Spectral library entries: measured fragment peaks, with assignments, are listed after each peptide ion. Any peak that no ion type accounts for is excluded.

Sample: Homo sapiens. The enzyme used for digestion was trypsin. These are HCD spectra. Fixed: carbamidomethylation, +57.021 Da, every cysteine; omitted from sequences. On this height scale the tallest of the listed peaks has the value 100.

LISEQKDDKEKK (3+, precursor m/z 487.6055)
101.071 / 7% (Imm-Q); 129.103 / 44% (y1-H2O); 130.086 / 12% (y1-NH3); 147.113 / 20% (y1); 199.181 / 83% (a2); 217.083 / 7% (int SE); 227.175 / 14% (b2); 275.208 / 11% (y2);
501.272 / 9% (y8-NH3(2+)); 608.812 / 14% (y10-H2O(2+)); 609.312 / 20% (y10-H2O(2+) M+1); 617.817 / 100% (y10(2+)); 674.361 / 23% (y11(2+)); 762.399 / 10% (y6); 890.492 / 9% (y7)
ID confidence: very strong

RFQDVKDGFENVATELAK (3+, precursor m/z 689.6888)
101.071 / 13% (Imm-Q); 102.055 / 16% (Imm-E); 120.081 / 48% (Imm-F); 129.102 / 100% (y1-H2O); 130.086 / 22% (y1-NH3); 143.118 / 9% (int VA-CO); 147.112 / 45% (y1); 171.112 / 10% (int VA);
200.139 / 10% (y2-H2O); 201.123 / 12% (y2-NH3); 218.149 / 24% (y2); 331.232 / 13% (y3); 445.229 / 15% (b7(2+)); 547.261 / 57% (b4); 561.326 / 12% (y5); 632.361 / 33% (y6);
646.329 / 38% (b5); 668.815 / 10% (b11(2+)); 774.432 / 10% (b6); 795.390 / 10% (b14-H2O(2+)); 845.476 / 15% (y8); 974.514 / 11% (y9)
ID confidence: very strong